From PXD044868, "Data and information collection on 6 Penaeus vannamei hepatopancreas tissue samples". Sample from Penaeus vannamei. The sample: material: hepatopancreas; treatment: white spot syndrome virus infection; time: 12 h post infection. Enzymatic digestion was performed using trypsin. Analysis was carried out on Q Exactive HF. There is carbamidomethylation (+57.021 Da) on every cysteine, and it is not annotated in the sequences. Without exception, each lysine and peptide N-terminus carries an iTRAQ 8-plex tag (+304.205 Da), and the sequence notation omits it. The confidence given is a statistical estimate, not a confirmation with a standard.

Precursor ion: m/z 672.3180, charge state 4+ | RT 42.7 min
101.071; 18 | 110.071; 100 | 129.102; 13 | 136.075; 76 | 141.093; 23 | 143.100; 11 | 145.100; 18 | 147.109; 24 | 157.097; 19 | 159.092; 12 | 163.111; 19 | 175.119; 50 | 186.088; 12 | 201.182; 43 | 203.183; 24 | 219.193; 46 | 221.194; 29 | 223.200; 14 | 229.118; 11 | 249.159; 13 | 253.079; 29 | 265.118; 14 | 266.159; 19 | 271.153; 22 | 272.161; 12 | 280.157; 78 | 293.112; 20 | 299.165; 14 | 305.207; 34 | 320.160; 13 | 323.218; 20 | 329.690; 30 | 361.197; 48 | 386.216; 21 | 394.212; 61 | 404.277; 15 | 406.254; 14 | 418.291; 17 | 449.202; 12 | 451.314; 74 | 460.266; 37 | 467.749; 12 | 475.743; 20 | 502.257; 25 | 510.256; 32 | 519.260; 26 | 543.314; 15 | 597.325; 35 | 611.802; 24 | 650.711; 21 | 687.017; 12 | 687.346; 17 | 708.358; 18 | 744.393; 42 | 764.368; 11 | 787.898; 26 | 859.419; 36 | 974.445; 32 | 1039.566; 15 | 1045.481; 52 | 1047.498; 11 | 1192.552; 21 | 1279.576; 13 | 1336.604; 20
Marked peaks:
H immonium	110.071
b2++	280.157
Y immonium	136.075
b4++	394.212
y8	1045.481
y1	175.119
y2	361.197
y5	744.393
y3	460.266
y6	859.419
y4	597.325
b6-H2O++	510.256
y7	974.445
b3++	329.690
b6++	519.260
b8++	611.802
b2-H2O++	271.153
y9	1192.552
y11	1336.604
b5++	475.743
EY internal	293.112
Q immonium	101.071
y4++	299.165
EY-CO internal	265.118
b1	406.254
y10	1279.576
W immonium	159.092
AN internal	186.088
VE internal	229.118
Leading candidate: TH[+15.9949]VEYSANQGSFADDFHVWR
Conf.: uncertain, 50%
Measured neutral mass: 2685.243 Da